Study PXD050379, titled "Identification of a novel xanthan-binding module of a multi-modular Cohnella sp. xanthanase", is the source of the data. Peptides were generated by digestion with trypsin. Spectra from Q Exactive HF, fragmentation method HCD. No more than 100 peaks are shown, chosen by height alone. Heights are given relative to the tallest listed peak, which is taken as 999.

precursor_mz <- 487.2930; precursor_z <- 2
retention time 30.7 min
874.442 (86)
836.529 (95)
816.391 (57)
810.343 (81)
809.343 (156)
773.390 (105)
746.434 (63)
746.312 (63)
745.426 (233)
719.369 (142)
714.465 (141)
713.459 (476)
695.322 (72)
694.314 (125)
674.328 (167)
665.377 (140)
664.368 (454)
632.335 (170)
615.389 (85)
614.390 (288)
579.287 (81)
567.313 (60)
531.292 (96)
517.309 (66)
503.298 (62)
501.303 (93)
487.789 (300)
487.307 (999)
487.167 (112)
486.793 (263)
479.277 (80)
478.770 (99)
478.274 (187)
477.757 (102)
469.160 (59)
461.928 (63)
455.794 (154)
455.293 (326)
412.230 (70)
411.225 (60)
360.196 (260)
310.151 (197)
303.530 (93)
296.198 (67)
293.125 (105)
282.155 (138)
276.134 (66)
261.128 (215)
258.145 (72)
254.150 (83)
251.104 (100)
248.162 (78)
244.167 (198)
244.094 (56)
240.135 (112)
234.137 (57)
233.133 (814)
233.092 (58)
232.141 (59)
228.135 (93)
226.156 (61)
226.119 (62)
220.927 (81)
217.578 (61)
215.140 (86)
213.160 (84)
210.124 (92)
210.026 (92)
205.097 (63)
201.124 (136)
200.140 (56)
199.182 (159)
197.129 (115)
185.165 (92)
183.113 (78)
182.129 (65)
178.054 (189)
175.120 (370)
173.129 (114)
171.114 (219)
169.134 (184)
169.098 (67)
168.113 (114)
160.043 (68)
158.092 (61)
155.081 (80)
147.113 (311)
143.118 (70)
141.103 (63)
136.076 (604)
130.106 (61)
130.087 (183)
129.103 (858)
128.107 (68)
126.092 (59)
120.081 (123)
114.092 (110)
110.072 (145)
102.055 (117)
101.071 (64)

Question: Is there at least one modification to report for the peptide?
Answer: Modified: yes (oxidation on M1).

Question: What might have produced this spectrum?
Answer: M(ox)IVIEKPK
Match confidence: near certain, 99%

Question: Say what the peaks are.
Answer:
147.113	y1 +K
244.167	y2 +P
501.303	y4 +EK
614.390	y5 +I
713.459	y6 +V
261.128	b2 +M(ox)I
360.196	b3 +V
129.103	y1-H2O
130.087	y1-NH3
226.156	y2-H2O
197.129	b2-CH4SO
296.198	b3-CH4SO
233.133	a2
455.293	p-CH4SO^2+
102.055	imm(E)
130.106	y1-H2O 13C
234.137	a2 13C
455.794	p-CH4SO^2+ 13C
615.389	y5 13C
714.465	y6 13C